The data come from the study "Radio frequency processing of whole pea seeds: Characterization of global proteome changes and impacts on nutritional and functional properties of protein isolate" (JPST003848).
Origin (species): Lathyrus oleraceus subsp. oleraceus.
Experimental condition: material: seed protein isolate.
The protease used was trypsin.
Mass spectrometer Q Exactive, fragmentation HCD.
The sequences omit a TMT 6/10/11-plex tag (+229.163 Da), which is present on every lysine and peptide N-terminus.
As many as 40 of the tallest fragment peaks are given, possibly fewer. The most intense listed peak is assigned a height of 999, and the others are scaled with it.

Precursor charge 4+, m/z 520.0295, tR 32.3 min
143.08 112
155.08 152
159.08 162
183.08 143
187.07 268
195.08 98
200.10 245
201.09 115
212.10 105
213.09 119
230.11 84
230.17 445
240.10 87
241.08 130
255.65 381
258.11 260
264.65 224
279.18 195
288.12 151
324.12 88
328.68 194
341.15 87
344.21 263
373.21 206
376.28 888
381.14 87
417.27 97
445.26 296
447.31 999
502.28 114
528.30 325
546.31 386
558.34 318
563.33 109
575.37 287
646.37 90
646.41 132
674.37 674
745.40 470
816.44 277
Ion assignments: 376.28 y1 +K, 447.31 y2 +A, 575.37 y3 +Q, 646.41 y4 +A, 344.21 b1 +N, 445.26 b2 +T, 546.31 b3 +T, 674.37 b4 +Q, 745.40 b5 +A, 816.44 b6 +A, 558.34 y3-17, 528.30 b3-18, 417.27 a2, 646.37 a4, 143.08 internal AA, 159.08 internal TG, 183.08 internal EA-18, 187.07 internal GE, 200.10 internal QA, 201.09 internal EA, 212.10 internal TQ-18, 230.11 internal TQ, 240.10 internal QE-18, 258.11 internal QE, 288.12 internal ETG, 230.17 intact tag
Peptide call: NTTQAAQETGEAAQAK, 0.99
PTMs: only the fixed ones; Chemical formula: C80[13C]8H147N23[15N]2O32; Theoretical neutral mass: 2076.0853 Da; Share of listed intensity explained: 78%; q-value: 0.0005; Measured neutral mass: 2076.089 Da; Residues the ladder does not order: Q7-A12